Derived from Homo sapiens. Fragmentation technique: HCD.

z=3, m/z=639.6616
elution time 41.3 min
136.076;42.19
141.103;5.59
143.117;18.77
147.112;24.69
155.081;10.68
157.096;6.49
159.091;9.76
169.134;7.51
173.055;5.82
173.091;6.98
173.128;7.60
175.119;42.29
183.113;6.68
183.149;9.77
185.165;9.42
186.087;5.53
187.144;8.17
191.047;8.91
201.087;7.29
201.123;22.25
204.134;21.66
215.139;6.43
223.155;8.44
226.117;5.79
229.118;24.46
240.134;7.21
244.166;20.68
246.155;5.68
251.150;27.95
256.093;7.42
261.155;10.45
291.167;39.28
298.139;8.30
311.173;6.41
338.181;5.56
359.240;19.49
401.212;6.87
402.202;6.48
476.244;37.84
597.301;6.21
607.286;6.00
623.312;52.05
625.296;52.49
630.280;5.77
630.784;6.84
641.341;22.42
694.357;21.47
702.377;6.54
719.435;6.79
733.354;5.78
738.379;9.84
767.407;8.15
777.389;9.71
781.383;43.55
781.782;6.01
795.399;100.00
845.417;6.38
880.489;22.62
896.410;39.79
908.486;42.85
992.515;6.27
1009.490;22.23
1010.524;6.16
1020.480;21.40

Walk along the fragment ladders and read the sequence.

The precursor at m/z 639.6616 with charge 3+ has a neutral mass of 1915.963 Da.

y ladder from the C-terminus, baseline water + proton = 19.018:
y1 147.112: +128.094 = K
y2 204.134: +57.022 = G
y3 291.167: +87.033 = S
y5 476.244: +185.077 = possibly A + N, or G + Q
y6 623.312: +147.068 = F
y7 694.357: +71.045 = A
y8 781.383: +87.026 = S
y9 896.410: +115.027 = D
y10 1009.490: +113.080 = L/I
MH+ - last y ion: 907.48 = a gap, left open

Start at 1.007 (a proton) and follow the b series from the N-terminus:
b2 251.150: +250.143 = possibly H + L/I
b3 338.181: +87.031 = S
b? 625.296: +287.115 = possibly T + W
b? 738.379: +113.083 = L/I
b? 795.399: +57.020 = G
b? 908.486: +113.087 = L/I

Combined: <250.143>S<287.115>LGLLDSAF<185.077>SGK. These steps give only the mass of each gap. Read L as L or I.

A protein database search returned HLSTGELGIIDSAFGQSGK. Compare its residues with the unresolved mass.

HL weighs 250.143, for the gap of 250.143.
TGE weighs 287.112, for the gap of 287.115.
GQ weighs 185.080, for the gap of 185.077.
The peptide's calculated mass is 1915.964 Da.

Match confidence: almost certain
Ion assignments:
m/z 147.112: y1
m/z 173.128: int. LS-CO
m/z 183.113: int. LS-H2O
m/z 186.087: int. GQ
m/z 201.123: int. LS
m/z 204.134: y2
m/z 223.155: a2
m/z 229.118: int. ID
m/z 251.150: b2
m/z 291.167: y3
m/z 338.181: b3
m/z 401.212: y4-H2O
m/z 402.202: y4-NH3
m/z 476.244: y5
m/z 597.301: a6
m/z 607.286: b6-H2O
m/z 623.312: y6
m/z 625.296: b6
m/z 694.357: y7
m/z 738.379: b7
m/z 767.407: a8
m/z 777.389: b8-H2O
m/z 781.383: y8
m/z 795.399: b8
m/z 880.489: a9
m/z 896.410: y9
m/z 908.486: b9
m/z 1009.490: y10